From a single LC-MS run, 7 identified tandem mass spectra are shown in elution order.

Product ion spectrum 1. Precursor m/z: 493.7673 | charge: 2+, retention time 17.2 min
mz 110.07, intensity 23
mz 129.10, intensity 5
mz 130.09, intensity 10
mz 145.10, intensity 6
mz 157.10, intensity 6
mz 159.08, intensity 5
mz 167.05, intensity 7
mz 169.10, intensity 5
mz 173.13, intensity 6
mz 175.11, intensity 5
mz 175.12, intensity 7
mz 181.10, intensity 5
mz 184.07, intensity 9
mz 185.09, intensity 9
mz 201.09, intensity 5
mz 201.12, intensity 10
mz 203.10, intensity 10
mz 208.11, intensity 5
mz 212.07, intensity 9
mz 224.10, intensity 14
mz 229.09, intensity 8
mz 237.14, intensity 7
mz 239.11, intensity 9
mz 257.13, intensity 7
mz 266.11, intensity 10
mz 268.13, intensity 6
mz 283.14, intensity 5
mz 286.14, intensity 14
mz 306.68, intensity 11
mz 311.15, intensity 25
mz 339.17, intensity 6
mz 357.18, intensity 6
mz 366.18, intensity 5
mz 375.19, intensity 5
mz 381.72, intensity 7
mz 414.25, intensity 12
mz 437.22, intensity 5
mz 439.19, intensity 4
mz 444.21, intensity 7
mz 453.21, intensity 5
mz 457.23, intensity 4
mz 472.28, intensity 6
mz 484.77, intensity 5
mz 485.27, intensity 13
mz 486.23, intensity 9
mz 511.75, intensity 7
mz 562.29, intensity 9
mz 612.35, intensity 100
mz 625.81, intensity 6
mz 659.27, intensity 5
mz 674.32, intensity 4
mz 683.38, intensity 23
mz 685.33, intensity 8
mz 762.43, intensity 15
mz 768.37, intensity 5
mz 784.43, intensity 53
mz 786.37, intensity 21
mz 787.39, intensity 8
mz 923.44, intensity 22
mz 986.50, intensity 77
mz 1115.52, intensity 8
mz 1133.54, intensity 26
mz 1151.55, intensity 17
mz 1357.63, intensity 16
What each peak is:
| m/z | ion |
|---|---|
| 175.12 | y1 +R |
| 414.25 | y4 +PAA |
| 612.35 | y6 +PT |
| 306.68 | y6^2 |
| 683.38 | y7 +A |
| 784.43 | y8 +T |
| 203.10 | b2 +TT |
| 375.19 | b4 +TA |
| 185.09 | b2-H2O |
| 286.14 | b3-H2O |
| 357.18 | b4-H2O |
| 175.11 | a2 |
Top hit: TTTAPTPAAR (confidence 0.99)
Monoisotopic mass: 985.5193 Da
Mass error: +0.8 ppm
Bonds covered: 5 of 9
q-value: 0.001
Species: Homo sapiens
Stretches of unproven order: P5-T6, P7-A9

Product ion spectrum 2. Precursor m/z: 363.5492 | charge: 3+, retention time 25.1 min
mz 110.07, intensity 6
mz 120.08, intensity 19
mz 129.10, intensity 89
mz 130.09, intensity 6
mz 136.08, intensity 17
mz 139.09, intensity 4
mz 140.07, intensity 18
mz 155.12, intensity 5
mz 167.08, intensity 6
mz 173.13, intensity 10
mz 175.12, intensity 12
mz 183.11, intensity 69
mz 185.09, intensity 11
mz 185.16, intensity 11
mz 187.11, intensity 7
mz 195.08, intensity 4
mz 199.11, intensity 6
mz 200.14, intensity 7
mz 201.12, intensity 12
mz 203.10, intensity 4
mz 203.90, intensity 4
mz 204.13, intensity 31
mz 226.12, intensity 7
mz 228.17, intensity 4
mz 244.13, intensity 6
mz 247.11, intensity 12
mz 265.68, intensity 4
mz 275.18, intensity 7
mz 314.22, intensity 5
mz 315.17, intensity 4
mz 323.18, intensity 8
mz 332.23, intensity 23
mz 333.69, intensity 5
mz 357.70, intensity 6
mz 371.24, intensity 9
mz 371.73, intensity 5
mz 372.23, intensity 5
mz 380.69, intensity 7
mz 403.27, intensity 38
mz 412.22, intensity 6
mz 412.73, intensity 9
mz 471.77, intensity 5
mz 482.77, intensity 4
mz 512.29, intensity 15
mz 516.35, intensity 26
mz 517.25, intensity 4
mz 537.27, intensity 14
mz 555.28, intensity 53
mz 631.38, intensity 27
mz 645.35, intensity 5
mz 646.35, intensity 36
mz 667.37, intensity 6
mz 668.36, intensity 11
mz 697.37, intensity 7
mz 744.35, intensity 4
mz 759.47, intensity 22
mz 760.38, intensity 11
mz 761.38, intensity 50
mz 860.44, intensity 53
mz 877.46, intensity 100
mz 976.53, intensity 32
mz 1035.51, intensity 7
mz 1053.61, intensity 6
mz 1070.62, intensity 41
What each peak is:
| m/z | ion |
|---|---|
| 204.13 | y2 +GK |
| 332.23 | y3 +K |
| 403.27 | y4 +A |
| 516.35 | y5 +L |
| 631.38 | y6 +D |
| 759.47 | y7 +K |
| 471.77 | b9^2 |
| 129.10 | y1-H2O |
| 130.09 | y1-NH3 |
| 187.11 | y2-NH3 |
| 314.22 | y3-H2O |
| 371.73 | y7-NH3^2 |
| 555.28 | b5-H2O |
| 668.36 | b6-H2O |
| 203.10 | a2 |
Top hit: ETVKDLAKGK (confidence 0.99)
Monoisotopic mass: 1087.6237 Da
Mass error: +1.9 ppm
Bonds covered: 7 of 9
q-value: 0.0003
Species: Homo sapiens
Stretches of unproven order: E1-V3

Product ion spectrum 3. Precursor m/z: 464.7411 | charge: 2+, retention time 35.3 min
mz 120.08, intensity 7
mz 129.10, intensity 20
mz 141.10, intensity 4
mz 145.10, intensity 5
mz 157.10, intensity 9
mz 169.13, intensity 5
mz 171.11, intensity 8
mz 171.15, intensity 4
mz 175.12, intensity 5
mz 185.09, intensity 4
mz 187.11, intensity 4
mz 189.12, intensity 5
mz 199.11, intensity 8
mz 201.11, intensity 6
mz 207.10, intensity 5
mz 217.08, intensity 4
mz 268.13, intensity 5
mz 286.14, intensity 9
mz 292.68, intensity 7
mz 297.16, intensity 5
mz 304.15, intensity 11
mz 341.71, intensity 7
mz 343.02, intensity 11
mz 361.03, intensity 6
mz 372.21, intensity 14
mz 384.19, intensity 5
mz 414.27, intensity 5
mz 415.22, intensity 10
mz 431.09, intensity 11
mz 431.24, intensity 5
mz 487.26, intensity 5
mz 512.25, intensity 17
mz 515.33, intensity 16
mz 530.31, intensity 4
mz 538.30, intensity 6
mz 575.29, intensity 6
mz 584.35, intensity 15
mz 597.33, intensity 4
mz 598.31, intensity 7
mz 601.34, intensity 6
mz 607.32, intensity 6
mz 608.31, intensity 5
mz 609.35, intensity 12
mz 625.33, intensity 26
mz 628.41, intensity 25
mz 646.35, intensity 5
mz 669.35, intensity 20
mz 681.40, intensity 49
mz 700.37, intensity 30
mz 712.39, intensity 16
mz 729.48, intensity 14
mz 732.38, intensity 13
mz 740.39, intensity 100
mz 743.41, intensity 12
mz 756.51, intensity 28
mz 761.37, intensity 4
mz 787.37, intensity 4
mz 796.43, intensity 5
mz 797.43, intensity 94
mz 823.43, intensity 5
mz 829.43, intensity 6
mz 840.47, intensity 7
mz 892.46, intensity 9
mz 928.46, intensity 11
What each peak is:
| m/z | ion |
|---|---|
| 207.10 | y2 +TS |
| 304.15 | y3 +P |
| 185.09 | b2 +SP |
| 384.19 | b4 +AQ |
| 512.25 | b5 +Q |
| 625.33 | b6 +L |
| 823.43 | b8 +PT |
| 286.14 | y3-H2O |
| 607.32 | b6-H2O |
| 608.31 | b6-NH3 |
| 157.10 | a2 |
| 597.33 | a6 |
Top hit: SPAQQLPTS (confidence 0.90)
Monoisotopic mass: 927.4662 Da
Mass error: +1.6 ppm
Bonds covered: 6 of 8
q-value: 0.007
Species: Homo sapiens
Stretches of unproven order: S1-P2, A3-Q4

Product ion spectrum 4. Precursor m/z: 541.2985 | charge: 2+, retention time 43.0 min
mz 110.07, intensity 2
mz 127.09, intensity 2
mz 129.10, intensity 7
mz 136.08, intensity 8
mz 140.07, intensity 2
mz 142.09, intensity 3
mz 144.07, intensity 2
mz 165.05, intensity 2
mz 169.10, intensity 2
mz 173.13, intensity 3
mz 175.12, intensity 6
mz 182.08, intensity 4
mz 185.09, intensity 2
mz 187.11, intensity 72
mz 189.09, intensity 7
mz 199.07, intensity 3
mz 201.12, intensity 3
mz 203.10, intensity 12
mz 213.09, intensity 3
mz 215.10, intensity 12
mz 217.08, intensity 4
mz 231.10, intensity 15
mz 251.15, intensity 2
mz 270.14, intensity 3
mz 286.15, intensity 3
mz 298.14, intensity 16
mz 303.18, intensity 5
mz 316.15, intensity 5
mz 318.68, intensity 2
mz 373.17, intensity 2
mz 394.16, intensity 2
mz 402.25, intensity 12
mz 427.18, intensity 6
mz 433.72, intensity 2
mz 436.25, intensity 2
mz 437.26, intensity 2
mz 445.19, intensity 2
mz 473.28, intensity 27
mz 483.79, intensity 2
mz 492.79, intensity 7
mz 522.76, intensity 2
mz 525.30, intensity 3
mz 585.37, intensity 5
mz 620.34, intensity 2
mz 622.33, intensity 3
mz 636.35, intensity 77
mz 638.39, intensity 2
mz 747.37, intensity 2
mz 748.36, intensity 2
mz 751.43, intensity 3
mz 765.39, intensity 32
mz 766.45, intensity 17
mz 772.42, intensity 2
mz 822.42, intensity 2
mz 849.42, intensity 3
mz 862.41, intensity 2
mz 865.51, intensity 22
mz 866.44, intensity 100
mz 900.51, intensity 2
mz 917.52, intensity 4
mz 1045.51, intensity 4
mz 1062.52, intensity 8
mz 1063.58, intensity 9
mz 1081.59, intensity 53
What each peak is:
| m/z | ion |
|---|---|
| 182.08 | y1 +Y |
| 525.30 | y4 +KSK |
| 638.39 | y5 +L |
| 766.45 | y7 +GA |
| 865.51 | y8 +V |
| 483.79 | y9^2 +T |
| 217.08 | b2 +DT |
| 316.15 | b3 +V |
| 373.17 | b4 +G |
| 772.42 | b8 |
| 900.51 | b9 +K |
| 199.07 | b2-H2O |
| 298.14 | b3-H2O |
| 189.09 | a2 |
| 1081.59 | precursor |
| 136.08 | Imm-Y |
Top hit: DTVGALKSKY (confidence 0.99)
Monoisotopic mass: 1080.5815 Da
Mass error: +0.9 ppm
Bonds covered: 8 of 9
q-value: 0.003
Species: Homo sapiens
Stretches of unproven order: K7-S8
Probably co-isolated: DVTEYAVQR (2+), giving y1 175.12, b2 215.10, y2 303.18, y3 402.25, b4 445.19, y4 473.28, y5 636.35, y6 765.39, y7 866.44

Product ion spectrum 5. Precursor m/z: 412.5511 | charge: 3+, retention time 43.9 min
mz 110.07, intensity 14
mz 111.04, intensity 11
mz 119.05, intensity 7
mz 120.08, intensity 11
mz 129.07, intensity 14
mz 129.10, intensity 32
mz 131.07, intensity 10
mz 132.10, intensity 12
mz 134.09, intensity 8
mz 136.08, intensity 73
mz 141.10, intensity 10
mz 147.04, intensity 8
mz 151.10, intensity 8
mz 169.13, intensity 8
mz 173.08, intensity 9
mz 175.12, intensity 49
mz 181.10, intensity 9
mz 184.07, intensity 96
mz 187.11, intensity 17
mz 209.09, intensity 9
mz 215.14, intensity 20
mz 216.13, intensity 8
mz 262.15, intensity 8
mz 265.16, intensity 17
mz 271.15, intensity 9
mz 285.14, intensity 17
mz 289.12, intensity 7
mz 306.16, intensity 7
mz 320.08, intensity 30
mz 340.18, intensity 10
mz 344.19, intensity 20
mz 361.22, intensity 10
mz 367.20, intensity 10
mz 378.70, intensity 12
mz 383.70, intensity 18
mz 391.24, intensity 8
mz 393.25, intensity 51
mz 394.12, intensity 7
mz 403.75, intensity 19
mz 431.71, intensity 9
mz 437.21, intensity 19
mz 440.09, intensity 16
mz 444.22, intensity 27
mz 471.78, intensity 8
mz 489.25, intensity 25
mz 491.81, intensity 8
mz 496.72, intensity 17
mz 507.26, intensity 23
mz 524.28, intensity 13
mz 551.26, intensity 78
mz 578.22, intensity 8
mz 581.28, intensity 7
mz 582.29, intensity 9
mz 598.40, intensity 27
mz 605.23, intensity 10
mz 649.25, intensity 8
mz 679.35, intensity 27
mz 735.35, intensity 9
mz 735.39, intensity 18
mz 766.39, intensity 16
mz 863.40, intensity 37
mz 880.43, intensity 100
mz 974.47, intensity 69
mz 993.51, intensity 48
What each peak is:
| m/z | ion |
|---|---|
| 175.12 | y1 +R |
| 437.21 | y3 +FD |
| 551.26 | y4 +N |
| 679.35 | y5 +K |
| 340.18 | y5^2 |
| 766.39 | y6 +S |
| 383.70 | y6^2 |
| 880.43 | y7 +N |
| 993.51 | y8 +I |
| 863.40 | y7-NH3 |
| 431.71 | y7-H2O^2 |
| 215.14 | a2 |
| 444.22 | int NSKN |
| 120.08 | Imm-F |
Top hit: EIINSKNFDR (confidence 0.99)
Monoisotopic mass: 1234.6306 Da
Mass error: +0.7 ppm
Bonds covered: 7 of 9
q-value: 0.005
Species: Homo sapiens
Stretches of unproven order: E1-I2, F8-D9

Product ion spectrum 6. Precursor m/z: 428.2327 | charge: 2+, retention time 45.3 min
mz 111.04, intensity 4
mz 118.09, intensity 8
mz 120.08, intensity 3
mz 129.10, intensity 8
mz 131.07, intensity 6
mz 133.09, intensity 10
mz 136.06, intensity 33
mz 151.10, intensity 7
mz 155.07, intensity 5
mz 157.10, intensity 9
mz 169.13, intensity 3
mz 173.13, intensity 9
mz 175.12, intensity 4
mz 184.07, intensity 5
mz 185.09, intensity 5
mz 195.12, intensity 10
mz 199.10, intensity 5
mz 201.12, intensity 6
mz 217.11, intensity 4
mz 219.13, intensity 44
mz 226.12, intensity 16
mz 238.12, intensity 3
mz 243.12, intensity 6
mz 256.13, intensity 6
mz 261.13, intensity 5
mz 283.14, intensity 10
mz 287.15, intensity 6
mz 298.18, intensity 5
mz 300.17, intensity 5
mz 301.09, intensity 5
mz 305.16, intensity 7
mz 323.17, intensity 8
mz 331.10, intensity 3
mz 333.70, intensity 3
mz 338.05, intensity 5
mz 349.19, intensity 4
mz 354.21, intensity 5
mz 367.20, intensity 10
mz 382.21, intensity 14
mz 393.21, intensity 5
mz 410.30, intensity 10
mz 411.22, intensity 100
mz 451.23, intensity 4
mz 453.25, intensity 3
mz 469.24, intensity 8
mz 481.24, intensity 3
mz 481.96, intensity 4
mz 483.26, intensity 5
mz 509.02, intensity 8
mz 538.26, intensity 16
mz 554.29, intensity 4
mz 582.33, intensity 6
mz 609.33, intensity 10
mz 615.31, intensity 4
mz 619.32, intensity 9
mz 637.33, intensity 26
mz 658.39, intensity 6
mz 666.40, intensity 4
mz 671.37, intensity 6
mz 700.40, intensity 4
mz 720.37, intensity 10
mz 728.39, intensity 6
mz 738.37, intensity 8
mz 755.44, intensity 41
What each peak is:
| m/z | ion |
|---|---|
| 118.09 | y1 +V |
| 219.13 | y2 +T |
| 671.37 | y7 |
| 185.09 | b2 +SP |
| 256.13 | b3 +A |
| 481.24 | b5 +PQ |
| 538.26 | b6 +G |
| 637.33 | b7 +V |
| 738.37 | b8 +T |
| 201.12 | y2-H2O |
| 582.33 | y6-H2O |
| 238.12 | b3-H2O |
| 619.32 | b7-H2O |
| 720.37 | b8-H2O |
| 157.10 | a2 |
| 453.25 | a5 |
| 609.33 | a7 |
| 283.14 | int PQG |
| 382.21 | int PQGV |
| 451.23 | int PAPQG |
| 483.26 | int PQGVT |
Top hit: SPAPQGVTV (confidence 0.95)
Monoisotopic mass: 854.4498 Da
Mass error: +1.2 ppm
Bonds covered: 6 of 8
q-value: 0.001
Species: Homo sapiens
Stretches of unproven order: S1-P2, P4-Q5

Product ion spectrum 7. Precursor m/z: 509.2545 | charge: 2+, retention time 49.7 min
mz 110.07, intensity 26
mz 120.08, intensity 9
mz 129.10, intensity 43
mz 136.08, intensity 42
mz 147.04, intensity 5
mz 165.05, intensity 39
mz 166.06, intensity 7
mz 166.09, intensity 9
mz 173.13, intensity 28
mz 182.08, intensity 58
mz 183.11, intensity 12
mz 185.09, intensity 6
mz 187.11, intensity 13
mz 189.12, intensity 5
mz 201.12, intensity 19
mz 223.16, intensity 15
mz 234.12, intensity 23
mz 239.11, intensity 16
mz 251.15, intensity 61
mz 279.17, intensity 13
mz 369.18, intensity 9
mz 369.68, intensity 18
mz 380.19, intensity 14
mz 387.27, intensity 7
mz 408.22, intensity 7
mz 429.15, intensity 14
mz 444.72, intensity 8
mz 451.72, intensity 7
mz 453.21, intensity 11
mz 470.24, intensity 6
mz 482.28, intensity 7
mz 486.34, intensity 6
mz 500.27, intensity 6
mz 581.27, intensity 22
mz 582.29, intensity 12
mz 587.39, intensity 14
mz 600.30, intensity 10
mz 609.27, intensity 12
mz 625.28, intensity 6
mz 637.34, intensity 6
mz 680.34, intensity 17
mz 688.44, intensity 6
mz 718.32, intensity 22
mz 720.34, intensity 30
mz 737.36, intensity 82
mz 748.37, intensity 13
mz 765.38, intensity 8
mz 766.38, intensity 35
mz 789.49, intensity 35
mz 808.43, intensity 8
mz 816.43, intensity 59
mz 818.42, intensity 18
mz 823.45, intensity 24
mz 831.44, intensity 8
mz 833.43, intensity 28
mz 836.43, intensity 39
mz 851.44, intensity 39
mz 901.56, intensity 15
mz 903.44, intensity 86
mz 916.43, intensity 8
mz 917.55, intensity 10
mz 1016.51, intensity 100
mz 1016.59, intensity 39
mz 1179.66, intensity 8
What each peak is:
| m/z | ion |
|---|---|
| 182.08 | y1 +Y |
| 453.21 | b4 |
| 581.27 | b5 +Q |
| 680.34 | b6 +V |
| 737.36 | b7 +G |
| 369.18 | b7^2 |
| 836.43 | b8 +V |
| 720.34 | b7-NH3 |
| 818.42 | b8-H2O |
| 808.43 | a8 |
| 110.07 | Imm-H |
| 136.08 | Imm-Y |
Top hit: DSIHQVGVY (confidence 0.90)
Monoisotopic mass: 1016.4927 Da
Mass error: +1.7 ppm
Bonds covered: 5 of 8
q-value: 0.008
Stretches of unproven order: D1-H4
Probably co-isolated: EVTTTVLVR (2+), giving y3 387.27, y4 486.34, y5 587.39, y6 688.44, y7 789.49

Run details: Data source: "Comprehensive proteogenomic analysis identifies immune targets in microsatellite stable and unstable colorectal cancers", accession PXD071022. The sample derives from Homo sapiens. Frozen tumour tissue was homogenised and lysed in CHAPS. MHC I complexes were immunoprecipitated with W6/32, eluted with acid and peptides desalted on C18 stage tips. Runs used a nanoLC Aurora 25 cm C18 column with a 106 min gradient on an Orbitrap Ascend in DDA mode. Recorded for this sample: material: primary tumor tissue (colon); clinical group: colorectal adenocarcinoma; extract: HLA class I peptides (W6/32 immunoprecipitation). No enzymatic digestion preceded the measurement of these peptides. What were the spectra measured on? Orbitrap Ascend.